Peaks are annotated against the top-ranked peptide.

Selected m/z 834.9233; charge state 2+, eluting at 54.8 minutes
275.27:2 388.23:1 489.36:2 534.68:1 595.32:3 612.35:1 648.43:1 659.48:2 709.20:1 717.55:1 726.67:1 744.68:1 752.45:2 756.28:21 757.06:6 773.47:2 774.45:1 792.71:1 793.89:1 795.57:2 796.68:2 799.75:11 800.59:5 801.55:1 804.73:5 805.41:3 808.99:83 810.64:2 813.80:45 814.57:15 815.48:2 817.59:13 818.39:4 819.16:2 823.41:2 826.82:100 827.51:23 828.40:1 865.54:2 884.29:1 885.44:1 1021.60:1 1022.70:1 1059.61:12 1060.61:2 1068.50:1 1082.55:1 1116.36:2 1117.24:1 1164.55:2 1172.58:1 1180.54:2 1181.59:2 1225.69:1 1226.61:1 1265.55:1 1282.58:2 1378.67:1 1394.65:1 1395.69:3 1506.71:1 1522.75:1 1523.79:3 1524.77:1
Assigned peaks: y8 773.47; y14²⁺ or y8-NH3 756.28; parent-NH3²⁺ 826.82
Match: [+43.0058]-DREGFFTNGLTLGAK (confidence 60%)
Observed mass: 1667.832 Da

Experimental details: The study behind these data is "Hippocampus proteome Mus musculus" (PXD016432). The origin of the sample is Mus musculus. Proteolytic enzyme: trypsin. Acquired on Orbitrap Fusion ETD with CID. Low-resolution MS/MS; allow 0.5 m/z on fragment masses.